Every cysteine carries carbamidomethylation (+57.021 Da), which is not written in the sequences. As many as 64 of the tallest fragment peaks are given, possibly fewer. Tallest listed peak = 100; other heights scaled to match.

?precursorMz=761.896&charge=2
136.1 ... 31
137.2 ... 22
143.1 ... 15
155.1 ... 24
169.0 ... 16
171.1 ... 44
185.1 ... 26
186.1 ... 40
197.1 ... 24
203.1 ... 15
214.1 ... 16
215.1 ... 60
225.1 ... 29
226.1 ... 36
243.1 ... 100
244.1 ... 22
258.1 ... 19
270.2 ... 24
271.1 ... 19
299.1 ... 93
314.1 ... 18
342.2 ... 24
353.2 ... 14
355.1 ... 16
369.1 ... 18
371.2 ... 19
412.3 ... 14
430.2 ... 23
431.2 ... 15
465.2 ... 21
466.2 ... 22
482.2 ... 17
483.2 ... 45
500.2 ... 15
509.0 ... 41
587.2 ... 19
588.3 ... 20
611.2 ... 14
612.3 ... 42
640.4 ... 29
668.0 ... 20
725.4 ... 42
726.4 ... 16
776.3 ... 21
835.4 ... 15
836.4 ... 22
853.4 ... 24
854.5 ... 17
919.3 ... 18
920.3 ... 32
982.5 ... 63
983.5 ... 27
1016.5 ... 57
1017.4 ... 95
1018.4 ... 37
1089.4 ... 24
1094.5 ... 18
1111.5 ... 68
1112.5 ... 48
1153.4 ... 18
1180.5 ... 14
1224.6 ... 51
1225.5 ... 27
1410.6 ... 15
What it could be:
- IGQLEEQLEQEAK(+8): 0.99
Cleavages seen: 11 of 12
Protein: Myosin-10 (MYH10, P35580)
Residues: 1823-1835
Order not fixed by the main ion series: I1-G2
Ion assignments: 143.1 (a2), 155.1 (y1), 171.1 (b2), 226.1 (y2), 299.1 (b3), 355.1 (y3), 412.3 (b4), 465.2 (y4-H2O), 466.2 (y4-NH3), 483.2 (y4), 612.3 (y5), 725.4 (y6), 726.4 (y6 isotope), 835.4 (y7-H2O), 836.4 (y7-NH3), 853.4 (y7), 982.5 (y8), 983.5 (y8 isotope), 1094.5 (y9-NH3), 1111.5 (y9), 1112.5 (y9 isotope), 1224.6 (y10), 1225.5 (y10 isotope)

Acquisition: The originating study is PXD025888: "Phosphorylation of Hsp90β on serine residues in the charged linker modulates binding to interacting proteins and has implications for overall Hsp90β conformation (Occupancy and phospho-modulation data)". Taxon: Homo sapiens. Data were collected on Orbitrap Fusion. Fragment m/z values are accurate only to about 0.5.